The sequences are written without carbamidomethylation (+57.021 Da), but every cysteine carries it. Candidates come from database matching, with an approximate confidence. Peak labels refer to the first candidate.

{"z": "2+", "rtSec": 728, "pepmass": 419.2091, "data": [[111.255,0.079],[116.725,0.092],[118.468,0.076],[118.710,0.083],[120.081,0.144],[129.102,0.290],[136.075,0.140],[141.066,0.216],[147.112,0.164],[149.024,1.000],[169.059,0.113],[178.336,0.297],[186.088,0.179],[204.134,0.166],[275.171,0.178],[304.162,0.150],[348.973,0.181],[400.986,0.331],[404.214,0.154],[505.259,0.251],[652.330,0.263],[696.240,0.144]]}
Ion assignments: y1 147.112, y2 204.134, y3 275.171, y4 404.214, y5 505.259, y6 652.330, b2 186.088, y1-H2O 129.102, b2-NH3 169.059, immonium F 120.081
Best match: ANFTEAGK
Estimated confidence: almost certain
Could also be: -
Modified residues: none; Chemical formula: C36H56N10O13; Calculated monoisotopic mass: 836.4028 Da; Share of listed intensity explained: 41%; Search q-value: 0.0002; From protein: Transcriptional regulator, LysR family (VC_A0575, Q9KM14); Organism: Vibrio cholerae; Residues the ladder does not order: A1-N2

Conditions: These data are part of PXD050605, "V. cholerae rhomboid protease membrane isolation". Sample source (organism): Vibrio cholerae O1 biovar El Tor str. N16961. Experimental condition: strain: N16961; material: membrane fraction; fraction: gel band 10. Proteins were proteolysed with trypsin. Instrument: Orbitrap Fusion Lumos.